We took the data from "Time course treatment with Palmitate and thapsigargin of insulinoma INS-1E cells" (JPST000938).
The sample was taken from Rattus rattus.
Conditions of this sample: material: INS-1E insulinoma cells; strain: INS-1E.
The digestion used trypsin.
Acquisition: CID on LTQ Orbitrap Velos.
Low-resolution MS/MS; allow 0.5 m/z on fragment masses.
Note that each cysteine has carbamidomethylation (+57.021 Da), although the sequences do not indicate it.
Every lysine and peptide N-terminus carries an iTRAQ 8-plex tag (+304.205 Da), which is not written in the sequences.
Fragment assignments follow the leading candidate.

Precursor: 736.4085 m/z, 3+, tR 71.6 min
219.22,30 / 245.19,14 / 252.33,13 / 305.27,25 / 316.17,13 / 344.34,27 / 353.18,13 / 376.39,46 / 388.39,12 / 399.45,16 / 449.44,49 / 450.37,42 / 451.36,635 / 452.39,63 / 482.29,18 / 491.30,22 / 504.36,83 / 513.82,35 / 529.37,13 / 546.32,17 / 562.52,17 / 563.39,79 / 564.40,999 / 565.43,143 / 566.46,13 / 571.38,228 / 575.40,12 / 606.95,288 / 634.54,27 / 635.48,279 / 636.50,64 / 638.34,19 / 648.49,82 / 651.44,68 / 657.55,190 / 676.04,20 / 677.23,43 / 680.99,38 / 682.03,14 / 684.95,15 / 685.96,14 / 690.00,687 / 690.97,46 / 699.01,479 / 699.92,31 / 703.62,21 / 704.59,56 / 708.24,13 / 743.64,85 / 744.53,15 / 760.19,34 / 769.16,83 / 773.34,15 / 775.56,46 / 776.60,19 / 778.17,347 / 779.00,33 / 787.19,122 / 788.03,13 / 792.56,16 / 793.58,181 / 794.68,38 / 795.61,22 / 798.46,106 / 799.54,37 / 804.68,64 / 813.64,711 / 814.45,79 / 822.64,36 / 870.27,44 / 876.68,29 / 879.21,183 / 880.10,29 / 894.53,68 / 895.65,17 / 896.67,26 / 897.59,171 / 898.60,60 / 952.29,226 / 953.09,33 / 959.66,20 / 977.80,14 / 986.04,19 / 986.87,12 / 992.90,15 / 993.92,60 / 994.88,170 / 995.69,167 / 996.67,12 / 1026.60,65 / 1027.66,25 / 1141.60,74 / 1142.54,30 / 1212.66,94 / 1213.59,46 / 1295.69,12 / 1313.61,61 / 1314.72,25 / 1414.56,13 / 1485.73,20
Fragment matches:
- 451.36: y1 +K
- 564.40: y2 +L
- 635.48: y3 +A
- 793.58: y5 +AS
- 894.53: y6 +T
- 376.39: b1 +A
- 504.36: b2 +Q
- 651.44: b3 +F
- 798.46: b4 +F
- 897.59: b5 +V
- 1026.60: b6 +E
- 1141.60: b7 +D
- 571.38: b7^2+
- 1212.66: b8 +A
- 606.95: b8^2+
- 1313.61: b9 +T
- 657.55: b9^2+
- 743.64: b11^2+ +TA
- 787.19: b12^2+ +S
- 822.64: b13^2+ +A
- 879.21: b14^2+ +L
- 704.59: y4-H2O
- 775.56: y5-H2O
- 876.68: y6-H2O
- 648.49: b9-H2O^2+
- 699.01: b10-H2O^2+
- 778.17: b12-H2O^2+
- 813.64: b13-H2O^2+
- 452.39: y1 13C
- 565.43: y2 13C
- 636.50: y3 13C
- 776.60: y5-H2O 13C
- 794.68: y5 13C
- 799.54: b4 13C
- 895.65: y6 13C
- 898.60: b5 13C
- 1027.66: b6 13C
- 1142.54: b7 13C
- 1213.59: b8 13C
- 1314.72: b9 13C
Top hit: AQFFVEDATTASALK
Certainty: 0.99
Modified residues: only the fixed ones | Calculated monoisotopic mass: 2206.2095 Da | Precursor mass error: -2.6 ppm | Matched intensity: 70% | Backbone bonds with an ion: 14 of 14 | Residues whose order the peaks leave open: none